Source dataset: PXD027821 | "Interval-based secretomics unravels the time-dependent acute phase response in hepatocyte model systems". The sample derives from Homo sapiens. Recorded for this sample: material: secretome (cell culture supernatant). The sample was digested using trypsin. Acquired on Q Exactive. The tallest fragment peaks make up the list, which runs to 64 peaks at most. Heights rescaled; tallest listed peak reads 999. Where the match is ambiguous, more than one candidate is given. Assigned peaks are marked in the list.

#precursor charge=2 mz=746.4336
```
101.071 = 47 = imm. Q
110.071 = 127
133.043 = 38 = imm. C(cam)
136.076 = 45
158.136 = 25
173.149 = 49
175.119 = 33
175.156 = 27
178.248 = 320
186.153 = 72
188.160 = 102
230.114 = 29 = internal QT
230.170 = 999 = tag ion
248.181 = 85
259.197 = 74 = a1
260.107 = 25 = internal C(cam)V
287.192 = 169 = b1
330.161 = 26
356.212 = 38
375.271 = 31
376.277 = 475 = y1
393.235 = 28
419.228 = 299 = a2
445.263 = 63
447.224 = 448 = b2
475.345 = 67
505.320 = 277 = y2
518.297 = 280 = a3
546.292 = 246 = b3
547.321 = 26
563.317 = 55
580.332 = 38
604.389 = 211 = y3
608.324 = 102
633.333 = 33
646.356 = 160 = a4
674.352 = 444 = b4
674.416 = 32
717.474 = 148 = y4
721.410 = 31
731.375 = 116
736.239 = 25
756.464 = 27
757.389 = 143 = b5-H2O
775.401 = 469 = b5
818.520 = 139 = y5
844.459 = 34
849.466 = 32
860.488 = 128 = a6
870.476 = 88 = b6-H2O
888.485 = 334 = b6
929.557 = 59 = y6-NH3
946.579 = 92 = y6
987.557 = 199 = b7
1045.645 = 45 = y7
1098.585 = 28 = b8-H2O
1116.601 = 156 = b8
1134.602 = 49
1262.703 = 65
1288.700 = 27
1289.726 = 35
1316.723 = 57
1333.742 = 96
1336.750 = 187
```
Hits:
- (tmt)-GC(cam)VQTLVEK(tmt): 0.99
Calculated mass: 1490.8532 Da
Error: -0.4 ppm
Intensity explained: 74%
From protein: Transportin-3 (TNPO3, Q9Y5L0)
Location: 124-132
Taxon: Homo sapiens
Neutral mass: 1490.853 Da